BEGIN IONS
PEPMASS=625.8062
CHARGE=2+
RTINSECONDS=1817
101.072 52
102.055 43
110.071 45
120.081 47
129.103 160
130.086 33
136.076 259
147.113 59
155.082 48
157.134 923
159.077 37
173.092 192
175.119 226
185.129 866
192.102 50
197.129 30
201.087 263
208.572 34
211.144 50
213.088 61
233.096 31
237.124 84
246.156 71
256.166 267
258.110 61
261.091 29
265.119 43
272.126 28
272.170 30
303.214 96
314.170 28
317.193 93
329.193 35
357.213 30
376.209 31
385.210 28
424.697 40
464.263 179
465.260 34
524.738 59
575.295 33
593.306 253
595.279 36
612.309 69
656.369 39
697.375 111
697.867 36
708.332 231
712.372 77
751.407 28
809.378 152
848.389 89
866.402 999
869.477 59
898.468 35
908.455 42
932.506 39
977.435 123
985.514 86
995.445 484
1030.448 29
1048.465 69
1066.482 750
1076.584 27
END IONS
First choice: ALAEGTDEFAAR - almost certain
Calculated mass: 1249.5939 Da
Cleavages seen: 10 of 11
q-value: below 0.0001
Protein: Chaperone protein HscA homolog (hscA, A0A1B4L9M9)
Position in protein: 594-605
Measured neutral mass: 1249.598 Da
Residues whose order the peaks leave open: A1-L2
Explained peaks: y1 175.119 | y2 246.156 | y3 317.193 | y4 464.263 | y5 593.306 | y6 708.332 | y7 809.378 | y8 866.402 | y9 995.445 | y10 1066.482 | b2 185.129 | b3 256.166 | b4 385.210 | y5-H2O 575.295 | y8-H2O 848.389 | y8-H2O²⁺ 424.697 | y9-H2O 977.435 | y10-H2O 1048.465 | y10-H2O²⁺ 524.738 | a2 157.134 | a4 357.213 | int(GT) 159.077 | int(AE-CO) 173.092 | int(AE) 201.087 | int(AEG) 258.110 | int(LAE) 314.170 | Imm-E 102.055 | Imm-F 120.081

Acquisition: The sample derives from Burkholderia sp. H5.7(2011). Sample conditions: strain: SRS-46; genome: SAMN08567954; material: cells; treatment: untreated (no uranium); dose: 0 µM uranium; time: 1 day; medium: 4 M medium with 0.04% yeast extract. Protease used: trypsin. MS used: Q Exactive.